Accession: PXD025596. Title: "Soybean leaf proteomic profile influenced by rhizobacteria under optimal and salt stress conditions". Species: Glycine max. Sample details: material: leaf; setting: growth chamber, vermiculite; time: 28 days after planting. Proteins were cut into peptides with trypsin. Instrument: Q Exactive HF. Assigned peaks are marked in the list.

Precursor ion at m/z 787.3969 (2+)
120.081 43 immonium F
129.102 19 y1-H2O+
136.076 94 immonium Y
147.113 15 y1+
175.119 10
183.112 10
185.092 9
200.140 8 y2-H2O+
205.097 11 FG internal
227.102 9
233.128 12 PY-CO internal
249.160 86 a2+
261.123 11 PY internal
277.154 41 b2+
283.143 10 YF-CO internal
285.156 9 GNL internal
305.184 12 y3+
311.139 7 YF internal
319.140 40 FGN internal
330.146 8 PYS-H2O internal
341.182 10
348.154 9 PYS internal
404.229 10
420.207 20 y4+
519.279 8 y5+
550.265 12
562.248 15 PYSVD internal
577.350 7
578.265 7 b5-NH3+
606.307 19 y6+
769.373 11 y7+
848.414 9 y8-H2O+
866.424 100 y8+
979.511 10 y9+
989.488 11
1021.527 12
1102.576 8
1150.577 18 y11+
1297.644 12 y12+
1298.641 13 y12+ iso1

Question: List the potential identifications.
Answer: {"LYFGNLPYSVDSAK": "99%"}

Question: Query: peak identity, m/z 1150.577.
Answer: The peak at m/z 1150.577 is y11+: the last 11 residues (GNLPYSVDSAK), charge 1+.

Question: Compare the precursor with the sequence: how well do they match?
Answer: Calculated m/z 787.3985 implies an error of -2.0 ppm.